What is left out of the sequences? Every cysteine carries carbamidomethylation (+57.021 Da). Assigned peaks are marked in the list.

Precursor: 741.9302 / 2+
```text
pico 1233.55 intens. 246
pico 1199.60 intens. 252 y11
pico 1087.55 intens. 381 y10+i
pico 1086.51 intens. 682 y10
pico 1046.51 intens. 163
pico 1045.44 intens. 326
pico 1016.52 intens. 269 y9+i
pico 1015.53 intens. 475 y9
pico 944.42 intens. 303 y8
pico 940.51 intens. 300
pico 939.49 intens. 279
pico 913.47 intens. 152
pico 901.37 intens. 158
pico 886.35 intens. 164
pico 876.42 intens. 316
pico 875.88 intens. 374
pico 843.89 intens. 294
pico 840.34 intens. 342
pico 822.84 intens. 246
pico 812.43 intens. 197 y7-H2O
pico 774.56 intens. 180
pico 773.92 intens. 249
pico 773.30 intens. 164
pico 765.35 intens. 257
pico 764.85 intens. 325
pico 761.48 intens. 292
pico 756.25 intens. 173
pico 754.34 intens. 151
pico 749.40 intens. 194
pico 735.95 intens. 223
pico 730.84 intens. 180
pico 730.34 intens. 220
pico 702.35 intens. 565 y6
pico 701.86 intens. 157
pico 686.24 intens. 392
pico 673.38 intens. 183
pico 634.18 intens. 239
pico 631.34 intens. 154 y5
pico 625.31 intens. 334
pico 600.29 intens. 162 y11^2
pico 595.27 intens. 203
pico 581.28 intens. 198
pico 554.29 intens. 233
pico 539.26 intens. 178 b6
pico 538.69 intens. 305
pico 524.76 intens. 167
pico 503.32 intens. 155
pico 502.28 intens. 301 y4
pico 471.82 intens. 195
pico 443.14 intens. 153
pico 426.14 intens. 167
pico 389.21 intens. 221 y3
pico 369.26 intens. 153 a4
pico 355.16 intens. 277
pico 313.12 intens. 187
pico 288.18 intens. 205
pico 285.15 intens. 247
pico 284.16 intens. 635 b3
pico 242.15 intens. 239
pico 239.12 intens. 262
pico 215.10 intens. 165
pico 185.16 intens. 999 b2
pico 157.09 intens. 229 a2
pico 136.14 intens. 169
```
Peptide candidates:
1. LAVIAANQAELLEK (prob. 0.99)
Mods: none
Molecular formula: C66H115N17O21
Precursor mass error: +0.3 ppm
Matched intensity: 36%
Cleavages seen: 9 of 13
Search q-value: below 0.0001
From protein: Beta-ketoacyl synthase (Tery_3822, Q10Y08)
Stretches of unproven order: L1-A2, N7-Q8, L12-K14

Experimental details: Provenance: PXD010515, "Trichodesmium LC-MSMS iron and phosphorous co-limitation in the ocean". The sample is from Trichodesmium erythraeum IMS101. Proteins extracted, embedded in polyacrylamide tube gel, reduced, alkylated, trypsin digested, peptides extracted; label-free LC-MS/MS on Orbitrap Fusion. Sample conditions: strain: IMS101. Enzymatic digestion was performed using trypsin. Data were collected on Orbitrap Fusion. Fragment m/z values are accurate only to about 0.5.